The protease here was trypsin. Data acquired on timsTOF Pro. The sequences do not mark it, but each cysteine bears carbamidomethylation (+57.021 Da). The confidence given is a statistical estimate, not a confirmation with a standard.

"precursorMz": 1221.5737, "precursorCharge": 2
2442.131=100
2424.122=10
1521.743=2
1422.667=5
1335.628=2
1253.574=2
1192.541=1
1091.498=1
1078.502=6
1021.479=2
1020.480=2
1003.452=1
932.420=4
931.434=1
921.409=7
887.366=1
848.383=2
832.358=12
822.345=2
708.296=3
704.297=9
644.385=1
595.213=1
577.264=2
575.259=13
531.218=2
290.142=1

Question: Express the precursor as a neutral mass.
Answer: Take the m/z, subtract 1.00728, multiply what remains by 2, and you get 2441.133 Da.

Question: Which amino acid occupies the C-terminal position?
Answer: Arginine (R).

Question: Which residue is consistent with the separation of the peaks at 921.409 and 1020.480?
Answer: Spacing 99.071 -> valine (V), residue mass 99.068.

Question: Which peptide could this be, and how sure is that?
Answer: ANM[Oxidation]FDINVVSGSIFVQEPGMDR
Reliability: 99%
Other candidates: none

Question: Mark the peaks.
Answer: y(2) 290.142; y(5) 575.259; y(6) 704.297; y(7) 832.358; y(8) 931.434; y(9) 1078.502; y(12) 1335.628; y(13) 1422.667; y(14) 1521.743; b(5) 595.213; b(6) 708.296; b(7) 822.345; b(8) 921.409; b(9) 1020.480; b(5)-CH4SO 531.218; b(9)-NH3 1003.452; precursor 2442.131; b(9) isotope 1021.479

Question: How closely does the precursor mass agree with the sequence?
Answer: Using the theoretical m/z of 1221.5750, one obtains an error of -1.1 ppm.

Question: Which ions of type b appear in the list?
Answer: b5, b6, b7, b8 and b9.

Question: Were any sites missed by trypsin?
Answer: None were missed.